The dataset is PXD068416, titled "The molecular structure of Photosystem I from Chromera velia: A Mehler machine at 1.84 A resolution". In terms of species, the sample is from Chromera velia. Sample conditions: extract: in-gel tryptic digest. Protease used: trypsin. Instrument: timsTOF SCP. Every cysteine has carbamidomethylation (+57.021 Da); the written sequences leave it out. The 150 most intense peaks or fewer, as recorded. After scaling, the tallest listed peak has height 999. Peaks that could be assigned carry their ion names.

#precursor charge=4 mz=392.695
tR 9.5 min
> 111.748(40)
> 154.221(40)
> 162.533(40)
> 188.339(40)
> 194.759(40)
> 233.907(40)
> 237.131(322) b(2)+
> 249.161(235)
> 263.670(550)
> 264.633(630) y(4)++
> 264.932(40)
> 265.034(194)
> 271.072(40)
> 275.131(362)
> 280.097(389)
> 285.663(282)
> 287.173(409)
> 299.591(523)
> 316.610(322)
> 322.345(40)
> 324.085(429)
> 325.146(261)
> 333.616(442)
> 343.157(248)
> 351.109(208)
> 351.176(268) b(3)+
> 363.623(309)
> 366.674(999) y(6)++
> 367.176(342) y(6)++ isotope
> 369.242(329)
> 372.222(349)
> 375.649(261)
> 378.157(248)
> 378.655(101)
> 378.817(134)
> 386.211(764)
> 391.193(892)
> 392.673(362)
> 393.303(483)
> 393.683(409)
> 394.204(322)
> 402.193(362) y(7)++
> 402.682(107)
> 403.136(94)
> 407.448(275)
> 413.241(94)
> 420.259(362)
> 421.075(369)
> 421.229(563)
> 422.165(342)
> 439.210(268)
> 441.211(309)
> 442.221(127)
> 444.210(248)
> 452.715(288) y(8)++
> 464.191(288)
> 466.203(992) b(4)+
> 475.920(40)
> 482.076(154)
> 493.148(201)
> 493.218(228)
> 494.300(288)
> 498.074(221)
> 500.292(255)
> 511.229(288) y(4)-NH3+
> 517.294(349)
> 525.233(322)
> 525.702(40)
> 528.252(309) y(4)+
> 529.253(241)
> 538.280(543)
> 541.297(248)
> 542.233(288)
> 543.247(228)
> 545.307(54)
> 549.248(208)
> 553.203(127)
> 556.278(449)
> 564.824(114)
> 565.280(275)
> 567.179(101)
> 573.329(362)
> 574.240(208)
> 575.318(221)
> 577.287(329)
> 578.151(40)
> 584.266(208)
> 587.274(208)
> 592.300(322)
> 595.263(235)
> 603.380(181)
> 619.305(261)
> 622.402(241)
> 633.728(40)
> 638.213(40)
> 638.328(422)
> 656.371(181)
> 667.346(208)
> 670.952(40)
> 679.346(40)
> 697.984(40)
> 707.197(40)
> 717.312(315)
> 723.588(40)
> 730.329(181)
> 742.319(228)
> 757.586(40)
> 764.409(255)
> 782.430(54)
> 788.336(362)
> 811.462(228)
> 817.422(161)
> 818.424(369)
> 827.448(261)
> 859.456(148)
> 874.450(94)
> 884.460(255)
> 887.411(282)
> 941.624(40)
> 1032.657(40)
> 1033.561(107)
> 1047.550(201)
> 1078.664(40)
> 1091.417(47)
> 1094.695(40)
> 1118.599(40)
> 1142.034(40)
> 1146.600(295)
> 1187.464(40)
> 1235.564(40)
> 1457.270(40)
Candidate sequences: {"VHNDVVTAFGHSER": 0.99}
PTMs: none
Elemental formula: C67H102N22O22
Explained intensity: 15%
Cleavages seen: 7 of 13
From protein: photosystem I (psaB, D9IXI4)
Residues: 849-862
Residues whose order the peaks leave open: V1-H2, F9-G10, H11-R14